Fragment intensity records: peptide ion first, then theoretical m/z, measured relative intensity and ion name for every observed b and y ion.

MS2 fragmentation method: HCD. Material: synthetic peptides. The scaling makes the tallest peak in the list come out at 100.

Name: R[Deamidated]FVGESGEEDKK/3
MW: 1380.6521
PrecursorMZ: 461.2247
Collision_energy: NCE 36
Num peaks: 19
138.1075 2 y2 2+
147.1128 16 y1
260.1423 100 y4 2+
275.2078 41 y2
305.1608 4 b2
353.1743 5 y6 2+
390.2347 13 y3
396.6903 18 y7 2+
404.2292 3 b3
461.2116 2 y8 2+
489.7224 25 y9 2+
519.2773 18 y4
539.2566 9 y10 2+
612.7908 2 y11 2+
648.3199 9 y5
705.3414 26 y6
792.3734 46 y7
921.4160 6 y8
978.4374 33 y9

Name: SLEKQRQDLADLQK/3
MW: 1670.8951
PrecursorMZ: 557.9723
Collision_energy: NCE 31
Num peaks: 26
147.1128 31 y1
201.1234 35 b2
275.1714 7 y2
330.1660 5 b3
371.7140 4 b6 2+
388.2554 23 y3
435.7432 3 b7 2+
493.2567 21 b8 2+
503.2824 5 y4
543.7988 7 y9 2+
549.7988 6 b9 2+
574.3195 9 y5
585.3173 10 b10 2+
586.3195 3 b5
607.8280 27 y10 2+
642.8307 100 b11 2+
671.8755 42 y11 2+
687.4036 11 y6
699.3728 21 b12 2+
736.3968 93 y12 2+
763.4021 11 b13 2+
792.9388 3 y13 2+
802.4305 3 y7
985.5061 2 b8
1284.6543 3 b11
1397.7383 2 b12

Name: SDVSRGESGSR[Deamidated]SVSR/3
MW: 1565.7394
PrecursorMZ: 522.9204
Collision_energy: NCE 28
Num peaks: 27
175.1190 5 y1
203.0663 40 b2
224.6293 2 y4 2+
262.1510 17 y2
302.1347 7 b3
303.1719 2 y5 2+
346.6879 4 y6 2+
361.2194 19 y3
389.1667 1 b4
409.6856 4 b8 2+
418.7147 1 y8 2+
438.1963 1 b9 2+
448.2514 100 y4
481.7123 4 b10 2+
545.2678 4 b5
589.7972 4 y11 2+
605.3365 10 y5
633.3133 47 y12 2+
682.8475 78 y13 2+
692.3686 5 y6
731.3318 23 b7
740.3610 12 y14 2+
749.3900 6 y7
818.3639 12 b8
836.4221 4 y8
875.3854 19 b9
962.4174 17 b10

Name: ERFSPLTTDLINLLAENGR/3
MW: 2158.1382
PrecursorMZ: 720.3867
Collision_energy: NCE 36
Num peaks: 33
175.1190 8 y1
232.1404 9 y2
286.1510 5 b2
309.1557 6 b5 2+
346.1833 27 y3
365.6978 3 b6 2+
416.2216 17 b7 2+
433.2194 2 b3
443.7407 1 y8 2+
466.7455 3 b8 2+
475.2259 29 y4
520.2514 17 b4
524.2589 17 b9 2+
546.2631 91 y5
580.8010 8 b10 2+
614.3383 1 y11 2+
617.3042 1 b5
637.3430 3 b11 2+
659.3471 89 y6
694.3644 2 b12 2+
730.3882 38 b6
750.9065 8 b13 2+
772.4312 27 y7
831.4359 15 b7
886.4741 75 y8
932.4836 5 b8
999.5582 19 y9
1047.5105 100 b9
1112.6422 4 y10
1160.5946 38 b10
1227.6692 3 y11
1273.6787 7 b11
1387.7216 8 b12

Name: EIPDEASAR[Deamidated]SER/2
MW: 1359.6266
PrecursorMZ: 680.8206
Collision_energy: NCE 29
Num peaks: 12
175.1190 2 y1
243.1339 5 b2
391.1936 6 y3
529.2435 3 b10 2+
548.2787 3 y4
559.7573 100 y10 2+
619.3158 6 y5
706.3478 12 y6
777.3849 11 y7
906.4276 8 y8
1021.4545 8 y9
1118.5072 20 y10

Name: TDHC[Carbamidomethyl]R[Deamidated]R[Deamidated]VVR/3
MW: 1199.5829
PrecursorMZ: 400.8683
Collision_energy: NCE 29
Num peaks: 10
175.1190 31 y1
187.1315 10 y3 2+
217.0819 5 b2
274.1874 80 y2
336.1319 7 b5 2+
354.1408 9 b3
373.2558 100 y3
514.1714 12 b4
530.3409 6 y4
671.2566 3 b5

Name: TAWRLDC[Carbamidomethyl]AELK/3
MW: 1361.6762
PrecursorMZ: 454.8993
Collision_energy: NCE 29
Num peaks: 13
147.1128 12 y1
173.0921 14 b2
260.1969 16 y2
452.2107 1 b7 2+
460.2766 2 y4
502.7633 6 y8 2+
595.8030 100 y9 2+
620.3073 5 y5
631.3215 38 y10 2+
735.3342 2 y6
848.4182 3 y7
903.4141 3 b7
974.4512 2 b8

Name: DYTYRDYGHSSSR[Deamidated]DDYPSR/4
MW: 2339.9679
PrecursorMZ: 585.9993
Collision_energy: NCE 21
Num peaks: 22
175.1190 2 y1
180.1055 23 y3 2+
261.6372 6 y4 2+
262.1510 4 y2
279.0975 7 b2
319.1506 2 y5 2+
359.2037 100 y3
376.6641 3 y6 2+
522.2671 15 y4
530.5587 2 b13 3+
568.9010 1 b14 3+
607.2433 5 b15 3+
637.2940 7 y5
661.5978 2 b16 3+
688.2998 8 y17 3+
716.7918 3 b12 2+
752.3210 5 y6
795.3344 3 b13 2+
814.3366 2 b6
852.8479 4 b14 2+
910.3613 34 b15 2+
991.8930 5 b16 2+

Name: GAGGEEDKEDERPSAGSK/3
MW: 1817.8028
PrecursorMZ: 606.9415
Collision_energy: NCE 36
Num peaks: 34
129.0659 30 b2
147.1128 16 y1
186.0873 9 b3
234.1448 10 y2
243.1088 5 b4
291.1663 9 y3
351.6983 10 y7 2+
362.2034 3 y4
372.1514 1 b5
416.2196 100 y8 2+
449.2354 1 y5
473.7331 5 y9 2+
538.2543 11 y10 2+
546.2882 21 y6
602.3018 30 y11 2+
616.2209 1 b7
659.8153 28 y12 2+
702.3893 6 y7
724.3366 27 y13 2+
729.3106 6 b14 2+
744.3159 3 b8
764.8292 4 b15 2+
788.8579 11 y14 2+
793.3399 5 b16 2+
817.3687 17 y15 2+
831.4319 21 y8
836.8559 18 b17 2+
845.8794 62 y16 2+
873.3585 3 b9
946.4589 12 y9
988.3854 16 b10
1075.5015 18 y10
1203.5964 4 y11
1318.6233 4 y12